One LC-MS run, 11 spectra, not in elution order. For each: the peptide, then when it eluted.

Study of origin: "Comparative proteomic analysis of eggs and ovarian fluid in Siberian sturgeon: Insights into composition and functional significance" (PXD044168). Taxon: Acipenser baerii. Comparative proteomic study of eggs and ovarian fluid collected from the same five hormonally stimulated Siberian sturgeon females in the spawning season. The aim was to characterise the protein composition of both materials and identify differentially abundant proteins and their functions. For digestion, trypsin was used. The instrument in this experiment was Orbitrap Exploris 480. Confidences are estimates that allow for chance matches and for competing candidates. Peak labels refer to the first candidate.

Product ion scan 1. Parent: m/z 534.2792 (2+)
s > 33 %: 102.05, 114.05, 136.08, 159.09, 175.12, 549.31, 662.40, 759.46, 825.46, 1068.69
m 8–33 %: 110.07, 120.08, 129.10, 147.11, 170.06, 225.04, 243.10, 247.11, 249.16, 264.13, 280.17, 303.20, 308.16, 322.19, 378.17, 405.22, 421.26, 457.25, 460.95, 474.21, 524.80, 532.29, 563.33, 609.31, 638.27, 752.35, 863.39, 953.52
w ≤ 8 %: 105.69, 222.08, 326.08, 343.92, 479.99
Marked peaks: [(102.05, "E immonium"), (114.05, "b1"), (120.08, "F immonium"), (136.08, "Y immonium"), (175.12, "y1"), (243.10, "b2"), (322.19, "y2"), (378.17, "a3"), (405.22, "internal YLQ"), (421.26, "y3"), (532.29, "y4-17"), (549.31, "y4"), (662.40, "y5"), (825.46, "y6")]
Top candidate: [Acetyl]-AEYLQVFR
ID confidence: almost certain, 99%
Recorded at 84.2 min

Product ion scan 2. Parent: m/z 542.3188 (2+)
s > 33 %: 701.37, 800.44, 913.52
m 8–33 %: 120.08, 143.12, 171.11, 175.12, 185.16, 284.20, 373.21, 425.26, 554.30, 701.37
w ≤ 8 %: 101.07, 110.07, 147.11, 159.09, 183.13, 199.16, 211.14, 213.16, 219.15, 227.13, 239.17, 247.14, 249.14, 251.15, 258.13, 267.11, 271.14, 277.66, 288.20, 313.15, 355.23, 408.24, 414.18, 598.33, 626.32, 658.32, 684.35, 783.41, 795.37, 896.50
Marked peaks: [(110.07, "H immonium"), (120.08, "F immonium"), (143.12, "a2"), (171.11, "b2"), (175.12, "y1"), (219.15, "internal VF-28"), (247.14, "internal VF"), (251.15, "internal HL"), (267.11, "internal EH"), (277.66, "y4^2+"), (284.20, "b3"), (288.20, "y2"), (408.24, "y3-17"), (414.18, "internal FEH"), (425.26, "y3"), (554.30, "y4"), (684.35, "y5-17"), (701.37, "y5"), (783.41, "y6-17"), (800.44, "y6"), (896.50, "y7-17"), (913.52, "y7")]
Top candidate: GLLVFEHLR
ID confidence: almost certain, 99%
Recorded at 52.0 min

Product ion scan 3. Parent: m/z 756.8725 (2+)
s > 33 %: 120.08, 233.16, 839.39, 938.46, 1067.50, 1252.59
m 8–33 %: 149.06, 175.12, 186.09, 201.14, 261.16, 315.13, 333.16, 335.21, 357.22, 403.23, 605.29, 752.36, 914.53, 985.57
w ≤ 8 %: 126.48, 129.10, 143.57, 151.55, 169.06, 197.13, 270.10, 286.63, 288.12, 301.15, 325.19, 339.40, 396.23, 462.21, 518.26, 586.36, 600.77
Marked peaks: [(120.08, "F immonium"), (175.12, "y1"), (186.09, "internal GQ"), (233.16, "a2"), (261.16, "b2"), (315.13, "internal GQE"), (333.16, "internal FGQ"), (403.23, "y3"), (518.26, "y4"), (605.29, "y5"), (752.36, "y6"), (839.39, "y7"), (938.46, "y8"), (1067.50, "y9"), (1252.59, "y11")]
Top candidate: LFGQEVSFSDIDR
ID confidence: almost certain, 99%
Recorded at 86.3 min

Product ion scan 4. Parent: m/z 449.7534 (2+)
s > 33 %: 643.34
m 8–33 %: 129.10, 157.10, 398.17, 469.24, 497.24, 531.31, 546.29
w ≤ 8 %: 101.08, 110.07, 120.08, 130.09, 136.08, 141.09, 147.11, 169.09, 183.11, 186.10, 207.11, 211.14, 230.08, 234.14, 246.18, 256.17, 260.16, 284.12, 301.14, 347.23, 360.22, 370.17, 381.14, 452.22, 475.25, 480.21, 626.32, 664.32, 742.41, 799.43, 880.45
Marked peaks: [(130.09, "y1-17"), (147.11, "y1"), (157.10, "b2"), (230.08, "internal DN"), (246.18, "y2"), (256.17, "b3"), (284.12, "internal PAD"), (360.22, "y3"), (398.17, "internal PADN"), (475.25, "y4"), (497.24, "internal PADNV"), (546.29, "y5"), (626.32, "y6-17"), (643.34, "y6"), (742.41, "y7"), (799.43, "y8")]
Top candidate: VGVPADNVK
ID confidence: almost certain, 99%
Recorded at 12.8 min

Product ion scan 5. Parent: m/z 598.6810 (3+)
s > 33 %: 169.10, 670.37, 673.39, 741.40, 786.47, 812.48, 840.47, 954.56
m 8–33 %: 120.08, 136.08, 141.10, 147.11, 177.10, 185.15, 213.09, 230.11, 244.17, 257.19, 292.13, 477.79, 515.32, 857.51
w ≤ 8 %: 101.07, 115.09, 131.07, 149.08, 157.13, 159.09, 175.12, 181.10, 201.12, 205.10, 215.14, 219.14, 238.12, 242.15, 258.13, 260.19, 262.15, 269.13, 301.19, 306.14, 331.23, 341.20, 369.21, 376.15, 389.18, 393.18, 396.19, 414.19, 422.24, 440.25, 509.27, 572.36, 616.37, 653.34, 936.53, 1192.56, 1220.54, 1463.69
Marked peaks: [(141.10, "internal PA-28"), (159.09, "W immonium"), (169.10, "internal PA"), (201.12, "y4-17^2+"), (242.15, "internal AIG"), (331.23, "y3"), (369.21, "internal IGTP"), (440.25, "internal PAIGT"), (477.79, "y10^2+"), (515.32, "y5"), (616.37, "y6"), (653.34, "b5-17"), (670.37, "b5"), (673.39, "y7"), (741.40, "b6"), (786.47, "y8"), (812.48, "a7"), (840.47, "b7"), (857.51, "y9"), (954.56, "y10")]
Top candidate: RWVLDAVPAIGTPSALK
ID confidence: almost certain, 99%
Recorded at 62.1 min

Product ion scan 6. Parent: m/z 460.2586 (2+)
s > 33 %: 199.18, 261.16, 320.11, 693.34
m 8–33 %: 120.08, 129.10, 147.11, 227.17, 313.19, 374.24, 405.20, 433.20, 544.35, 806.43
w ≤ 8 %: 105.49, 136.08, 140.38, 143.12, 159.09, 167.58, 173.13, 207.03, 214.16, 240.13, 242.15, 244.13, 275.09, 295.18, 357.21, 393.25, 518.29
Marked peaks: [(129.10, "y1-18"), (147.11, "y1"), (199.18, "a2"), (207.03, "internal C[Methylthio]G"), (227.17, "b2"), (244.13, "y2-17"), (261.16, "y2"), (320.11, "internal LC[Methylthio]G"), (357.21, "y3-17"), (374.24, "y3"), (405.20, "a4"), (433.20, "b4"), (544.35, "y5"), (693.34, "y6"), (806.43, "y7")]
Top candidate: LLC[Methylthio]GLINK
ID confidence: highly likely, 95%
Recorded at 63.0 min

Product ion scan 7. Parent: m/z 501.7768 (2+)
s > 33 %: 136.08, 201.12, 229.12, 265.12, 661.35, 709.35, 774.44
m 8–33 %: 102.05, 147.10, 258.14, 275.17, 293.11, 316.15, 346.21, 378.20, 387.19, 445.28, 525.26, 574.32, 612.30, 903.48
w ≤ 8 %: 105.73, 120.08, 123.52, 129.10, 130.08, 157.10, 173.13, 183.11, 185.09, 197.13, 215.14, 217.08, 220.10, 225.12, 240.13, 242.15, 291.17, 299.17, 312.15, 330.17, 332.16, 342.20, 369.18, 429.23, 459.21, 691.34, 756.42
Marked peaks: [(102.05, "E immonium"), (129.10, "y1-18"), (201.12, "a2"), (217.08, "internal SE"), (229.12, "b2"), (258.14, "y2-17"), (275.17, "y2"), (299.17, "internal VAQ"), (312.15, "internal EIS-18"), (316.15, "internal SEV"), (330.17, "internal EIS"), (342.20, "b3"), (346.21, "y3"), (387.19, "internal SEVA"), (429.23, "b4"), (445.28, "y4"), (574.32, "y5"), (661.35, "y6"), (756.42, "y7-18"), (774.44, "y7"), (903.48, "y8")]
Top candidate: VEISEVAQK
ID confidence: almost certain, 99%
Likely co-fragmented peptide: YEPSFSGSK (2+, m/z 501.23): y3 291.17, b2 293.11, y4 378.20, y5 525.26, y6 612.30, y7 709.35
Recorded at 18.4 min

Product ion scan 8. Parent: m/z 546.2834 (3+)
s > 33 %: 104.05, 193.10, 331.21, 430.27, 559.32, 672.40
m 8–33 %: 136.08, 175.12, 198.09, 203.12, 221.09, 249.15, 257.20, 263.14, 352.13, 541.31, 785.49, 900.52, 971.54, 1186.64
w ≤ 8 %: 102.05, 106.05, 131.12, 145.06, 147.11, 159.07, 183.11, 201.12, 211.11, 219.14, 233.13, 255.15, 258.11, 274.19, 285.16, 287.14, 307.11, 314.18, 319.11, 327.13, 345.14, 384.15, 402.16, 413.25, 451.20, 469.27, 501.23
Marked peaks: [(102.05, "E immonium"), (104.05, "M immonium"), (136.08, "Y immonium"), (145.06, "internal GS"), (175.12, "y1"), (193.10, "a2"), (221.09, "b2"), (258.11, "internal AAD"), (274.19, "y2"), (287.14, "internal GSAA"), (314.18, "y3-17"), (331.21, "y3"), (345.14, "internal SAAD"), (352.13, "b3"), (413.25, "y4-17"), (430.27, "y4"), (451.20, "b4"), (541.31, "y5-18"), (559.32, "y5"), (672.40, "y6"), (785.49, "y7"), (900.52, "y8"), (971.54, "y9"), (1186.64, "y12")]
Top candidate: GYMVGSAADLLEVGVR
ID confidence: almost certain, 99%
Recorded at 69.9 min

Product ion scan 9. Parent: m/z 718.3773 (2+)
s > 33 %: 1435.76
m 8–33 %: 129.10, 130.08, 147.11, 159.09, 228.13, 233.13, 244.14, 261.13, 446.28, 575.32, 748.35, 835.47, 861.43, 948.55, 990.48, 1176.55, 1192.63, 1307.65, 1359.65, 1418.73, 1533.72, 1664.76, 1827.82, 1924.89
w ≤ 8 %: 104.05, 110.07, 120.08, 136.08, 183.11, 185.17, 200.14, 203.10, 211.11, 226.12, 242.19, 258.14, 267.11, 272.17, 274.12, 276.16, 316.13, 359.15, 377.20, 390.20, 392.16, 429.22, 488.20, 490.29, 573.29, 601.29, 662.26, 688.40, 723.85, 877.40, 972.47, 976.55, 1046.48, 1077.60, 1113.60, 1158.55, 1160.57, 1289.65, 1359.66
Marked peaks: [(120.08, "F immonium"), (129.10, "y1-18"), (147.11, "y1"), (159.09, "W immonium"), (226.12, "b2-18"), (242.19, "y2-18"), (359.15, "b3"), (390.20, "internal ELF"), (429.22, "internal IEW"), (446.28, "y3"), (488.20, "b4"), (573.29, "a5"), (575.32, "y4"), (601.29, "b5"), (688.40, "y5"), (748.35, "b6"), (835.47, "y6"), (861.43, "b7"), (948.55, "y7"), (972.47, "b8-18"), (990.48, "b8"), (1077.60, "y8"), (1158.55, "b9-18"), (1176.55, "b9"), (1192.63, "y9"), (1289.65, "b10"), (1307.65, "y10")]
Top candidate: KDDELFIEWLK
ID confidence: almost certain, 99%
Likely co-fragmented peptide: INPYMSSPC[Methylthio]HIEMILTEK (3+, m/z 718.00): b2 228.13, y2 276.16, y3 377.20, y4 490.29, y8 976.55, y9 1113.60, y11 1359.65, y13 1533.72, y14 1664.76, y15 1827.82
Recorded at 73.0 min

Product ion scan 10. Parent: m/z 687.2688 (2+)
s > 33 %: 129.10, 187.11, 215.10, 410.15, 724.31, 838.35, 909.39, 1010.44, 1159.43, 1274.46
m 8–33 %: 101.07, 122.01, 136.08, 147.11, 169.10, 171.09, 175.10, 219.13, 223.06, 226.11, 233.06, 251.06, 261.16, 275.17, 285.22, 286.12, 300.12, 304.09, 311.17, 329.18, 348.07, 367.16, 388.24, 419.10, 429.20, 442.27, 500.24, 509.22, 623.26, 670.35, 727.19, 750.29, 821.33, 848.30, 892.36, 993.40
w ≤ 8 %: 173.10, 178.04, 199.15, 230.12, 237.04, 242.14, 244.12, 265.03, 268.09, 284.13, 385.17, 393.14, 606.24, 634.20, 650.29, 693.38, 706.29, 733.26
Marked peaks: [(147.11, "y1"), (187.11, "a2"), (215.10, "b2"), (237.04, "internal DC[Methylthio]-28"), (261.16, "y2"), (265.03, "internal DC[Methylthio]"), (410.15, "y3"), (509.22, "y4"), (606.24, "y5-17"), (623.26, "y5"), (724.31, "y6"), (733.26, "b7-18"), (821.33, "y7-17"), (838.35, "y7"), (892.36, "y8-17"), (909.39, "y8"), (993.40, "y9-17"), (1010.44, "y9"), (1159.43, "y10"), (1274.46, "y11")]
Top candidate: VDC[Methylthio]TANTNVC[Methylthio]NK
ID confidence: almost certain, 99%
Recorded at 35.7 min

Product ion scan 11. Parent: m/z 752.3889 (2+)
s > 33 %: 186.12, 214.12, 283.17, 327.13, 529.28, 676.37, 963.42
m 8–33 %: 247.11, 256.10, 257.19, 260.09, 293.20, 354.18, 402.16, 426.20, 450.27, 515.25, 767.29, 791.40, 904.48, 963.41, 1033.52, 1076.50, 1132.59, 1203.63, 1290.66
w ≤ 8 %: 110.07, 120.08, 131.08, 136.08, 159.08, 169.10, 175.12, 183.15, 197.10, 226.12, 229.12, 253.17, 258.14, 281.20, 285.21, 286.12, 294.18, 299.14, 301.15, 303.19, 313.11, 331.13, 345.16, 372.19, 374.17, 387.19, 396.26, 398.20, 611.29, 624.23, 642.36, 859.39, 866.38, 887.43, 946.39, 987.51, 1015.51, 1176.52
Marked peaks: [(120.08, "F immonium"), (186.12, "a2"), (214.12, "b2"), (294.18, "y2"), (301.15, "b3"), (354.18, "b4-18"), (372.19, "b4"), (387.19, "internal SAVE"), (450.27, "y4"), (676.37, "y6"), (791.40, "y7"), (904.48, "y8"), (1015.51, "y9-18"), (1033.52, "y9"), (1132.59, "y10"), (1203.63, "y11"), (1290.66, "y12")]
Top candidate: NVSAVEIDPEGVFK
ID confidence: almost certain, 99%
Recorded at 57.5 min